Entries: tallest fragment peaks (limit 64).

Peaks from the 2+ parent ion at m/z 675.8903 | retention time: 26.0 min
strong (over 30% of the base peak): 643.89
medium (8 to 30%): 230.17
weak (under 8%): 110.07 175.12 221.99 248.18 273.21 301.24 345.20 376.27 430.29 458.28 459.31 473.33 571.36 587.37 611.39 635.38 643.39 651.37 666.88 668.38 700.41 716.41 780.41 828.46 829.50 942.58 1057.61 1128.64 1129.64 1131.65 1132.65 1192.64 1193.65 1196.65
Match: [TMT6plex]-DLIEQM[Oxidation]K[TMT6plex]
Confidence: confident
Molecular formula: C53[13C]8H105N11[15N]2O18S
Calculated monoisotopic mass: 1349.7630 Da
Mass error: +2.2 ppm
Explained intensity: 79%
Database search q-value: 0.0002
Neutral mass: 1349.766 Da
What each peak is:
ion	m/z
p-CH4SO++	643.89
cleaved tag	230.17
b1	345.20
y1	376.27
b2	458.28
b3	571.36
b4	700.41
y4-CH4SO	716.41
p-H2O++	666.88
y3-CH4SO	587.37
b5	828.46
y2-CH4SO	459.31
y5-CH4SO	829.50
y6-CH4SO	942.58
y4	780.41
a2	430.29
y3	651.37

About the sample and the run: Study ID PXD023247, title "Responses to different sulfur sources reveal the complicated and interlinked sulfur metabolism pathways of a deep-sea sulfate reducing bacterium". Taxon: Oceanidesulfovibrio marinus. Conditions of this sample: run type: fraction series; strain: CS1; material: cells. The digest was prepared with trypsin. Precursors were fragmented using HCD; instrument: Q Exactive Plus.